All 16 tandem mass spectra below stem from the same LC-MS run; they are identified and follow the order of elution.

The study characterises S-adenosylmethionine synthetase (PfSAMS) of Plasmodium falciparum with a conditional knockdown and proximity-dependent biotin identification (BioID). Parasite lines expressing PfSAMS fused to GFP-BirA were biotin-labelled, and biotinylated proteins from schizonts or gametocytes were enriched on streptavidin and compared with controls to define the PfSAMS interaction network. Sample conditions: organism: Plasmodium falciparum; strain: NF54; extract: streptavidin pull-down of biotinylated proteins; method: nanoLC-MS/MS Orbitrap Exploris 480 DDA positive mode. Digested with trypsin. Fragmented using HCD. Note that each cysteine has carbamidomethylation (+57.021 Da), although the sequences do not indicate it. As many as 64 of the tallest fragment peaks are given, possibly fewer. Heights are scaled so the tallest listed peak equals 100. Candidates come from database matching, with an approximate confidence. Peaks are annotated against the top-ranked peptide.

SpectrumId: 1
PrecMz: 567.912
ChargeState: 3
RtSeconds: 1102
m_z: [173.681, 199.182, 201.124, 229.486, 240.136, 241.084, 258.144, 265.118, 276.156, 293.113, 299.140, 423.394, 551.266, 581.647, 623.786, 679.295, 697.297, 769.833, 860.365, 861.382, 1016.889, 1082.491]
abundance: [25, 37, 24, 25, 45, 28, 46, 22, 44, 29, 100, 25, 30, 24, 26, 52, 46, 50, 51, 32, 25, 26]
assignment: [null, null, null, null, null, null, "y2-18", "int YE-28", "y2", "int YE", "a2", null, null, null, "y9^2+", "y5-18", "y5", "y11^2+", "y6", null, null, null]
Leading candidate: YYEEEKYYEEEK
Probability: 90%

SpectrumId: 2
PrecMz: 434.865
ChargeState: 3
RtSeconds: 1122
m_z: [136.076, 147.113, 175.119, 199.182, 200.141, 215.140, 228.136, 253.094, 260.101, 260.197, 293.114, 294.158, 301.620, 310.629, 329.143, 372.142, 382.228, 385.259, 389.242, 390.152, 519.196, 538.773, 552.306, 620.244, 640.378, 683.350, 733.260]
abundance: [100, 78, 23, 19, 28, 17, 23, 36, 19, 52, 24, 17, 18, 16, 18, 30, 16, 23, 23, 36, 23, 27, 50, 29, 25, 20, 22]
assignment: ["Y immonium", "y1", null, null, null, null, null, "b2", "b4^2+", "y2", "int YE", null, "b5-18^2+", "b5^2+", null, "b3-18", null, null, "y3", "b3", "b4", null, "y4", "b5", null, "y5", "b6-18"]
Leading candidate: DHHETMYELK
Probability: 99%

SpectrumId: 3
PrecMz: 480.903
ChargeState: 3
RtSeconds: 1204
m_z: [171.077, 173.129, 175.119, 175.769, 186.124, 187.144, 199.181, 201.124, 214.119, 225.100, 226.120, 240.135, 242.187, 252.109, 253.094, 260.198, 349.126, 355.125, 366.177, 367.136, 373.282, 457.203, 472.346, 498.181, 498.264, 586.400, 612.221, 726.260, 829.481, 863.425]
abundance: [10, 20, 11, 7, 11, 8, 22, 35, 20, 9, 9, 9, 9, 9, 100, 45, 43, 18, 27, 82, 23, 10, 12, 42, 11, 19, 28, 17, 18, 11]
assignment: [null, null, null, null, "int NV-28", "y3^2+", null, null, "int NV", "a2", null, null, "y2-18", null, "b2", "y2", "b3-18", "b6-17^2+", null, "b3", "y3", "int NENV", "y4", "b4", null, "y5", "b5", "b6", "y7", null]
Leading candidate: HDNMNNENVIIK
Probability: 99%

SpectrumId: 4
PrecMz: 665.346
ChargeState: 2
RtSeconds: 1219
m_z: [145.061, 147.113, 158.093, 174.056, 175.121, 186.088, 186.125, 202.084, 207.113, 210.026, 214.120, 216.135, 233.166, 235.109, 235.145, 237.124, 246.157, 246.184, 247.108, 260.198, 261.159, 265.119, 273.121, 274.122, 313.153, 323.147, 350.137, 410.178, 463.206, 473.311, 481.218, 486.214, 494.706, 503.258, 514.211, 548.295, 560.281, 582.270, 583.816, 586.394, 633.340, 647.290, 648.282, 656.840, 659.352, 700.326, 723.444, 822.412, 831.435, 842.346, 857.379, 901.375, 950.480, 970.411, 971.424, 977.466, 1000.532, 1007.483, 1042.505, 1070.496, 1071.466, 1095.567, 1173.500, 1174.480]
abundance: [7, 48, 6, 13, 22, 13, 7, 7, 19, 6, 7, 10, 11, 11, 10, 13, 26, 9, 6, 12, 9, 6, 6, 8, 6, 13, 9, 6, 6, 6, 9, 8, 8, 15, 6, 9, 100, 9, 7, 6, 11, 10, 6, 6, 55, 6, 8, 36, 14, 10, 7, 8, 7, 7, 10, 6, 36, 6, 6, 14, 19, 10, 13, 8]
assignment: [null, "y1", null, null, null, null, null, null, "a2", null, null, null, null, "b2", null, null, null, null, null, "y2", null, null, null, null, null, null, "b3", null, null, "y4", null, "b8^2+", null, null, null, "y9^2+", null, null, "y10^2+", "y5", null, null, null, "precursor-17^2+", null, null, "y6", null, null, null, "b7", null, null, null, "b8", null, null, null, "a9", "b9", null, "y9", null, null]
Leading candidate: YADEQHINVIK
Probability: 99%

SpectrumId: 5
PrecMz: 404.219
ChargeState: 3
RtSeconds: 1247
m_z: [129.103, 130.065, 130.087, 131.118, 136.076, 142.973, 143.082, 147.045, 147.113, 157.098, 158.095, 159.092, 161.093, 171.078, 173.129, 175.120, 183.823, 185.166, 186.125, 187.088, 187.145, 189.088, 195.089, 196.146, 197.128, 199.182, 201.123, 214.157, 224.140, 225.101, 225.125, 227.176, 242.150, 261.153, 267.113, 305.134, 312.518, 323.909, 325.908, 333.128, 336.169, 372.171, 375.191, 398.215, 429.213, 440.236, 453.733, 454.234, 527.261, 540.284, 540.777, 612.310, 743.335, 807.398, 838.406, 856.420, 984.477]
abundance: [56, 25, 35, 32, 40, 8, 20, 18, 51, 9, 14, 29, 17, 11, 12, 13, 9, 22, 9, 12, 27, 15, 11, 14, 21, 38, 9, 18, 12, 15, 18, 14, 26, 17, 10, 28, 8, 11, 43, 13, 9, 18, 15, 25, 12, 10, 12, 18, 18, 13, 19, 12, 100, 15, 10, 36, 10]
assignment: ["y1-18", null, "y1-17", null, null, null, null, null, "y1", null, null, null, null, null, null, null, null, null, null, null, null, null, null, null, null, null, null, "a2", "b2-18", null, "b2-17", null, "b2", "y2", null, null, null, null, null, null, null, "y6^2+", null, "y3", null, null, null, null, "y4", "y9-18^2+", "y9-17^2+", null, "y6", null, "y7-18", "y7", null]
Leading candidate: IQLLSEEHNK
Probability: 99%

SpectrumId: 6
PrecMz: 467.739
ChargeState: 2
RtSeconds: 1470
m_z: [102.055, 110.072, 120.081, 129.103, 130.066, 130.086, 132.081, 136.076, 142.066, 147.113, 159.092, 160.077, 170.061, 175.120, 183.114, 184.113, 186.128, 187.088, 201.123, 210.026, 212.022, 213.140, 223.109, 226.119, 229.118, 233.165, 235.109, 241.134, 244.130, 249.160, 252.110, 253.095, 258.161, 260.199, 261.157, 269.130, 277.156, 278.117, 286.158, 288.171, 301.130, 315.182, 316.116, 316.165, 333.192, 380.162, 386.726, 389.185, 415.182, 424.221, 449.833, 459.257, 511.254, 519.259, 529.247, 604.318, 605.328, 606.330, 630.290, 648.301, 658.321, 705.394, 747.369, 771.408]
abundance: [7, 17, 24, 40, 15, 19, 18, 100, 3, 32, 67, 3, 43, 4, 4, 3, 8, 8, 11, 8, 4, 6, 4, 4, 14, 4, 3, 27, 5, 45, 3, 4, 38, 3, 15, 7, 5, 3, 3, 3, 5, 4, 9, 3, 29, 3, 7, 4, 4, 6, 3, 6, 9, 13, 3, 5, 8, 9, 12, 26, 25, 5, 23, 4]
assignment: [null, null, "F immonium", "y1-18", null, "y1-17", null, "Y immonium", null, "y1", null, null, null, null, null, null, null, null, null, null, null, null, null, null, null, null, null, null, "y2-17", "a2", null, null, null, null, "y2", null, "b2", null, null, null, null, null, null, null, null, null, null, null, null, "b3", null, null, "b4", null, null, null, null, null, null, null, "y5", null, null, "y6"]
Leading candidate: YIFSYNK
Probability: 99%

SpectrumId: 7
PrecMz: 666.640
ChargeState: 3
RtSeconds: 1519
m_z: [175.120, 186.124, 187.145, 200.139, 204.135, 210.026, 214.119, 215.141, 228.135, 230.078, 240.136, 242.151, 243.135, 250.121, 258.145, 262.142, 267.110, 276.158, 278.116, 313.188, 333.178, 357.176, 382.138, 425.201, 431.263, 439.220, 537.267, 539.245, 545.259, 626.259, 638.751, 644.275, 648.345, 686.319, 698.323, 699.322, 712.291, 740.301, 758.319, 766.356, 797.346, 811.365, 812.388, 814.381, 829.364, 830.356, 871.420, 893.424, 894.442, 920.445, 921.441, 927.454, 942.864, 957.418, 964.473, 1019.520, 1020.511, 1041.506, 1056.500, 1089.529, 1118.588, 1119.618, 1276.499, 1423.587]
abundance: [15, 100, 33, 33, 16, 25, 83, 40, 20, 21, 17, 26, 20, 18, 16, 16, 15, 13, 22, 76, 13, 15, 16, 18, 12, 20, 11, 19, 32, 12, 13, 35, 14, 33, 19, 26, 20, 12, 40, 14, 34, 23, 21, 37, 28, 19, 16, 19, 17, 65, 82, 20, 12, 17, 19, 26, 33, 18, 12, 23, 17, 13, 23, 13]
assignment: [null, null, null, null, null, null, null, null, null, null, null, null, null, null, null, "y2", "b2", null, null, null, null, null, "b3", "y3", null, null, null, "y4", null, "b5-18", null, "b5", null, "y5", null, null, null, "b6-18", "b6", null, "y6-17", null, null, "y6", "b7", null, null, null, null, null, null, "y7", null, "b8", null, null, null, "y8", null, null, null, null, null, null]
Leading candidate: EHDYVNAQNIQFNYDK
Probability: 99%
Probably co-isolated: NVVVPYNDIGNK, charge 2, m/z 666.35; its peaks: b2 = 214.119 | b3 = 313.188 | y4 = 431.263 | y9 = 1019.520 | y10 = 1118.588

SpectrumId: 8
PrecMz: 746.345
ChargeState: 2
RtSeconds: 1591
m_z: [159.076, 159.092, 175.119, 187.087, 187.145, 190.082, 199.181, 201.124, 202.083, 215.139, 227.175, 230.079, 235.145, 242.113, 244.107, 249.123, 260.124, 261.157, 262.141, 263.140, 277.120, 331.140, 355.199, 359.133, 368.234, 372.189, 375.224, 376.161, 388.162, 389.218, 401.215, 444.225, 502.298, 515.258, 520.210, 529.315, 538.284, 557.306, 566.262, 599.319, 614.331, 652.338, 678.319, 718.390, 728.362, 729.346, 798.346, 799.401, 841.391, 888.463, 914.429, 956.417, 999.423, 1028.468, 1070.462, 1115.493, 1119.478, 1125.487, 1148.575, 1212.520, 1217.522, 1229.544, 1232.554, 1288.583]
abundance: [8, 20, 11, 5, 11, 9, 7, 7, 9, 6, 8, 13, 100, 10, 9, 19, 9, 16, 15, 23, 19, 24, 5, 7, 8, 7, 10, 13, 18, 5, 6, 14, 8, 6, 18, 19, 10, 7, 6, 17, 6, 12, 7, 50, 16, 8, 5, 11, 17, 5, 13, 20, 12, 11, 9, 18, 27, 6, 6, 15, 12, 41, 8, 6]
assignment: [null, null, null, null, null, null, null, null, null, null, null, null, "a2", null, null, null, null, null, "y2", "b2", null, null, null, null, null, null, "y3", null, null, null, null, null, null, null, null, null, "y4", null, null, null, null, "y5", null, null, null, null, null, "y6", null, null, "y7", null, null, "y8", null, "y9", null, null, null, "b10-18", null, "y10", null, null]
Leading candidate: YVNSNDFNYLDK
Probability: 99%
Probably co-isolated: FEFASNTMNSSMK, charge 2, m/z 747.33; its peaks: b2 = 277.120 | y5 = 566.262 | y7 = 798.346 | y9 = 999.423 | y10 = 1070.462

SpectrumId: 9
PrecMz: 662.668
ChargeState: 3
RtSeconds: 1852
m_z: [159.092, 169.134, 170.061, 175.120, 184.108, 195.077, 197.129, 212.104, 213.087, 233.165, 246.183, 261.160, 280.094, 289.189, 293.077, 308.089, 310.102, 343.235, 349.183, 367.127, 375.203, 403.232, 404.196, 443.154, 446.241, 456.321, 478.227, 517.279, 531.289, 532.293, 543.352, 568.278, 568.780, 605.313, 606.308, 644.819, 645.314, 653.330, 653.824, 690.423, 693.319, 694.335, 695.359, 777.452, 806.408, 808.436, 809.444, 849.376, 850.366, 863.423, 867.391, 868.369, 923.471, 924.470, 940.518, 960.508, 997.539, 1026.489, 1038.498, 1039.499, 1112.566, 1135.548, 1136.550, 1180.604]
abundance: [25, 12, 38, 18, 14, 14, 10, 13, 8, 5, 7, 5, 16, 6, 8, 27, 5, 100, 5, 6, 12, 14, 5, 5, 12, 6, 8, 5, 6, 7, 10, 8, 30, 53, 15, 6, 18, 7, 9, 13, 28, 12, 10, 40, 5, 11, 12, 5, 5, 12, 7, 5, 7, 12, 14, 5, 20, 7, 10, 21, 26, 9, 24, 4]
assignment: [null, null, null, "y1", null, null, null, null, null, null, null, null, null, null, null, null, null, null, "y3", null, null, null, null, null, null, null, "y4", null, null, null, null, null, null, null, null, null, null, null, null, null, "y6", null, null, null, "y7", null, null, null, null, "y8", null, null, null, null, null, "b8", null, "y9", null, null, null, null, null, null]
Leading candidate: IKFEEALEYGISQESSR
Probability: 90%

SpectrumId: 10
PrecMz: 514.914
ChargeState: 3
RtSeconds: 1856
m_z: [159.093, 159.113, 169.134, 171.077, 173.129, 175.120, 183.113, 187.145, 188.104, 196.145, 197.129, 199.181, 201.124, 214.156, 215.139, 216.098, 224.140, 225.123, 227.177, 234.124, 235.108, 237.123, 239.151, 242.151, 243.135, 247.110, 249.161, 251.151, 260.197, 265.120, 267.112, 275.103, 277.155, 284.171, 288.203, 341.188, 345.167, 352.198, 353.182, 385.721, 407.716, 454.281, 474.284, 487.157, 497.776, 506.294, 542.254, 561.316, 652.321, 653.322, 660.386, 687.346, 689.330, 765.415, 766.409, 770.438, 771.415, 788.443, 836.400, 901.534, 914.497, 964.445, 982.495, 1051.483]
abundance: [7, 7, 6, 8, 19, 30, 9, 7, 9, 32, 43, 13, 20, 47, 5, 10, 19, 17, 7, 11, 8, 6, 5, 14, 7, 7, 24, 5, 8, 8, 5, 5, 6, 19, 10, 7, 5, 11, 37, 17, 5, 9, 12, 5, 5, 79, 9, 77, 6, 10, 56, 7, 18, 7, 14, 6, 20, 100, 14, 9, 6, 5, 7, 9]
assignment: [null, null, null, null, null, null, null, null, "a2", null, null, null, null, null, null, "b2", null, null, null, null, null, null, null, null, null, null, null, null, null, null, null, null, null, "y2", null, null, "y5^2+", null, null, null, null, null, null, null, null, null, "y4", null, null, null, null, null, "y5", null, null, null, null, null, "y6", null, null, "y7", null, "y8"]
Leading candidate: NTYISQFFEEHK
Probability: 90%
Probably co-isolated: QIQVSWLR, charge 2, m/z 515.30; its peaks: y1 = 175.120 | b2 = 242.151 | y2 = 288.203 | y3 = 474.284 | y4 = 561.316 | y5 = 660.386 | y6 = 788.443

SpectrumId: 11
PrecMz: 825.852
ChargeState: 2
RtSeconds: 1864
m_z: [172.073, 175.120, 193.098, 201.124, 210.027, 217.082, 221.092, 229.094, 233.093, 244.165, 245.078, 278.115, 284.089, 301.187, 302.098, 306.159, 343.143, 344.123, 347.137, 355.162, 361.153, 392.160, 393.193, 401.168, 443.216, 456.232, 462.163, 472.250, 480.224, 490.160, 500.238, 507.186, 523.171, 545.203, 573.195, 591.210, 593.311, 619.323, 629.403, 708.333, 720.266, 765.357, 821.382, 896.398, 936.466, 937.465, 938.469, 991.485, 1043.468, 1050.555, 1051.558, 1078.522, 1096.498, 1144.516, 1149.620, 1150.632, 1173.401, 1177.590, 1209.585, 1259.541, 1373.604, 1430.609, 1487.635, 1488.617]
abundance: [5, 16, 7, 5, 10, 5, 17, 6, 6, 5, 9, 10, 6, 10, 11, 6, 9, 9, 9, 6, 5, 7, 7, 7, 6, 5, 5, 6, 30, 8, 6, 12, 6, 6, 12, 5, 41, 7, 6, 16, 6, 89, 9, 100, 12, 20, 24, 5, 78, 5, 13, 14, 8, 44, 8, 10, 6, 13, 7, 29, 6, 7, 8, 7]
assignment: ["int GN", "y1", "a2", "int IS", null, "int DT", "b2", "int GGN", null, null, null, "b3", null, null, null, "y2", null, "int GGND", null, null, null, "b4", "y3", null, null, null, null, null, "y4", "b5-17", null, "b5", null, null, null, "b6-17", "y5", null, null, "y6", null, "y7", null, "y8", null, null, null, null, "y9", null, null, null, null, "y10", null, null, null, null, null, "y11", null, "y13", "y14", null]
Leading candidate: YGGNDTFMGDISSMR
Probability: 99%

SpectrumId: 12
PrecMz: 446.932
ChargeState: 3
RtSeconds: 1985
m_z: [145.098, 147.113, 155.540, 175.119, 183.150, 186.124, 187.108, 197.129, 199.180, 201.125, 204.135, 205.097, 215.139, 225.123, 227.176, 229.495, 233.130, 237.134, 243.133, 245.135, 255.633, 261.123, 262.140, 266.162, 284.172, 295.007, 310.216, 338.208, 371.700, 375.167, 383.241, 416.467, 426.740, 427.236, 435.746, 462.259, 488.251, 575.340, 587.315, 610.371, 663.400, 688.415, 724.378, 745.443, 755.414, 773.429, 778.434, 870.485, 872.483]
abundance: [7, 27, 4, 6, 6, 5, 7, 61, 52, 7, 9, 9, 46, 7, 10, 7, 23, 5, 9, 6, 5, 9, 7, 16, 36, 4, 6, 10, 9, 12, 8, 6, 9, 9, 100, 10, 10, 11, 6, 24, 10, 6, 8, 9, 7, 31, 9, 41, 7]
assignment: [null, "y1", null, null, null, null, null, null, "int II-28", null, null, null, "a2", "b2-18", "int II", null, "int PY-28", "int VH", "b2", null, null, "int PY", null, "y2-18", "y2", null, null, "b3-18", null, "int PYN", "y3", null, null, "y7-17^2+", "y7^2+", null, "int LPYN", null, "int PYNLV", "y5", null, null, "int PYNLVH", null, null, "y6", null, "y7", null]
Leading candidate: EIILPYNLVHK
Probability: 99%

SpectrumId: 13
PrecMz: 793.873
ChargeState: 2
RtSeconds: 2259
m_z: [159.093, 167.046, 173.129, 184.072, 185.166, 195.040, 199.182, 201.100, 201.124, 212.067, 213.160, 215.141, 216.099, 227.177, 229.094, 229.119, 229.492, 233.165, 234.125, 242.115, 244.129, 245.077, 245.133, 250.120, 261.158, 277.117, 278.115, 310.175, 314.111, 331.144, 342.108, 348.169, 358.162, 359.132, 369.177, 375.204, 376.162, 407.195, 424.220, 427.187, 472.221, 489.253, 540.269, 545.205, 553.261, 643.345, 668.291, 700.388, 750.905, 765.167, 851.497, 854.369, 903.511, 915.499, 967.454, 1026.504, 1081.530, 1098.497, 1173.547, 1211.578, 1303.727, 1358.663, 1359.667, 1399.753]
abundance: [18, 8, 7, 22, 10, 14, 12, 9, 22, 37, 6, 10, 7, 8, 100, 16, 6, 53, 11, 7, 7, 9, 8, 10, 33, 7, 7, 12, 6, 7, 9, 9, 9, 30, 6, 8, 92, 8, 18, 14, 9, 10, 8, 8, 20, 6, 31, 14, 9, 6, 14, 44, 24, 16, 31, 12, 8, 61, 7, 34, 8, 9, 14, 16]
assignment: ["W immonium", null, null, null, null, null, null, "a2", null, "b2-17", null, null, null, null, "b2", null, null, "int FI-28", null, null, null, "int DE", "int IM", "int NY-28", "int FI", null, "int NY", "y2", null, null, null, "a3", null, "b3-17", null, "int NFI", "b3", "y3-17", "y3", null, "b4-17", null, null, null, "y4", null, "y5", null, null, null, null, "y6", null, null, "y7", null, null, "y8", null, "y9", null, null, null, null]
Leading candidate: NNFIMLWDENYK
Probability: 99%

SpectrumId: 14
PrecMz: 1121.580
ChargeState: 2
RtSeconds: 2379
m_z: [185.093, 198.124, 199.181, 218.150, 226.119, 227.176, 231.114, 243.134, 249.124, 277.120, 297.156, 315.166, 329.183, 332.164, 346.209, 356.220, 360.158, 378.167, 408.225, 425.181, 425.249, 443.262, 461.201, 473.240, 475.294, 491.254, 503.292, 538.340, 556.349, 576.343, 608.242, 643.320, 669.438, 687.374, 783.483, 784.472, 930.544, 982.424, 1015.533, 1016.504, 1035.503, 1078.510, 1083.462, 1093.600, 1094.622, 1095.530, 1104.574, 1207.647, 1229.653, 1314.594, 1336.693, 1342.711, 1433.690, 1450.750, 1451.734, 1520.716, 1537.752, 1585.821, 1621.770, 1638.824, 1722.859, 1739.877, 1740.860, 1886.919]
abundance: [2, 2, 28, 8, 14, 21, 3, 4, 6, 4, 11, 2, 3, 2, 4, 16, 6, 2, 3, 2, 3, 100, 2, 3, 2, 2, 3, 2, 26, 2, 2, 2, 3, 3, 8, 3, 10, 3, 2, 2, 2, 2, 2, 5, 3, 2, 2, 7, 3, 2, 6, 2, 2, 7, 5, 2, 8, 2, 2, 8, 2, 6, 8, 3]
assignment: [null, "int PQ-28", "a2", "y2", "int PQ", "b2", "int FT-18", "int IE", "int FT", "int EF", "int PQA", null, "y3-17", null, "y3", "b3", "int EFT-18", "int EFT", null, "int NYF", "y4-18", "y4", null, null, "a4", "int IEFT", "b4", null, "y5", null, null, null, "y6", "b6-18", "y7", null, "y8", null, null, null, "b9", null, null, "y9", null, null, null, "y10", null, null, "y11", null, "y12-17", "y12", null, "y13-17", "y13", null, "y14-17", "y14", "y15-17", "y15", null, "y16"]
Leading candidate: LIEFTTSNENYFNILPQAK
Probability: 99%

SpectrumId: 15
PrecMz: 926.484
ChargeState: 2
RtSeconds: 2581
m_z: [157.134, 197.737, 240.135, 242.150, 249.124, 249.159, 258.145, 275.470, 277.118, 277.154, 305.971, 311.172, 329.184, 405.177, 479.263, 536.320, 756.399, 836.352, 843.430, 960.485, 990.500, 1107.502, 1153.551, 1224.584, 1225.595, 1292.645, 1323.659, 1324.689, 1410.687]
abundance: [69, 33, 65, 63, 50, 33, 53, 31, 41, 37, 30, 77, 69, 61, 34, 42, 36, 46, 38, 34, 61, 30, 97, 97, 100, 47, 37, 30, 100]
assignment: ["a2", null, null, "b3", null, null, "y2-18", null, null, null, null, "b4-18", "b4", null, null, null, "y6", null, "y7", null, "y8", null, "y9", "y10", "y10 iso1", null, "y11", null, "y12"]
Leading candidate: AIGSLSVAYFSGYFLEK
Probability: 99%

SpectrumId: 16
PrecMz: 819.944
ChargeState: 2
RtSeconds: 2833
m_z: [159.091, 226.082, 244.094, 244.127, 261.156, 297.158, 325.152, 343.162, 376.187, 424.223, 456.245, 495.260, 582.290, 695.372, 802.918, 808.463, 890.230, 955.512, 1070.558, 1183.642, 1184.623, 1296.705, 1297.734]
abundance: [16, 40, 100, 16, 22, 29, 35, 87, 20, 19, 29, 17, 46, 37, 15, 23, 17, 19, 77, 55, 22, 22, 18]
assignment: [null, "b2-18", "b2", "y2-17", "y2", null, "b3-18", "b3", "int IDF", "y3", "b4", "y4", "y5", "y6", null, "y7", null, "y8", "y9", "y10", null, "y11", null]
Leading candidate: ENVLIDFLISAYNK
Probability: 99%